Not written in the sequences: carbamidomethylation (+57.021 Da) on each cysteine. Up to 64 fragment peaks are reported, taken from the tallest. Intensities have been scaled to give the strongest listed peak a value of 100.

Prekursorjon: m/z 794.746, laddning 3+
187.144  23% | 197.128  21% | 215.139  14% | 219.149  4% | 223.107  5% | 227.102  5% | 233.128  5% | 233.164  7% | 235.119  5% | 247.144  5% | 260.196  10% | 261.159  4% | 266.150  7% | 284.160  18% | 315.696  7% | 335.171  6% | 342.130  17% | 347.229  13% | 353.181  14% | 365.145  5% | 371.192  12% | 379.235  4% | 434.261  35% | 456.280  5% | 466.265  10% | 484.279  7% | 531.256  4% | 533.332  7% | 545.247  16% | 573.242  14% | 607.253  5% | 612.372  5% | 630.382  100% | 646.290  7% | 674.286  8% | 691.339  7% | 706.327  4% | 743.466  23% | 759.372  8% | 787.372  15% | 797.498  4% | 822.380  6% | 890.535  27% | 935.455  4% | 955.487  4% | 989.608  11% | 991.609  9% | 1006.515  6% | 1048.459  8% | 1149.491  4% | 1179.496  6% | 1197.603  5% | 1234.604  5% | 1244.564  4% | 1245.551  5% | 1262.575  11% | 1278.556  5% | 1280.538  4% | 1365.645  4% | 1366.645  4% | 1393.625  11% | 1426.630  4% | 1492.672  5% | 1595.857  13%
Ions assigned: 187.144 is a2; 197.128 is b2-H2O; 215.139 is b2; 219.149 is internal-VF-CO; 233.164 is internal-FL-CO; 235.119 is internal-HP; 247.144 is internal-VF; 260.196 is y2; 261.159 is internal-FL; 284.160 is b3-H2O; 315.696 is y6++; 347.229 is y3; 365.145 is internal-SYN; 371.192 is internal-PVSS; 434.261 is y4; 484.279 is internal-PVSSL; 533.332 is y5; 607.253 is internal-PYGTGM; 612.372 is y6-H2O; 630.382 is y6; 743.466 is y7; 787.372 is b7; 890.535 is y8; 989.608 is y9; 1244.564 is b12-H2O; 1245.551 is b12-NH3; 1262.575 is b12; 1393.625 is b13; 1595.857 is y15
ID: LTSYNAHPYGTGMVFLPVSSLK - confident, 99%
Calculated mass: 2381.2090 Da | Bond coverage: 11 of 21 | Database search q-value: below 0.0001 | Residues the ladder does not order: L1-T2, S3-H7, P8-G12, L21-K22

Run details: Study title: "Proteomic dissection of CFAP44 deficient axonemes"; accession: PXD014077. Sample source (organism): Leishmania mexicana MHOM/GT/2001/U1103. The sample: strain: MHOM/GT/2001/U1103 Cas9 T7; material: flagellar skeletons (axonemes) of promastigotes; genotype: parental (Cas9 T7); extract: detergent- and salt-insoluble flagellar skeleton fraction. Enzymatic digestion was performed using trypsin. Peptides were fragmented with HCD and the spectra were recorded on Q Exactive.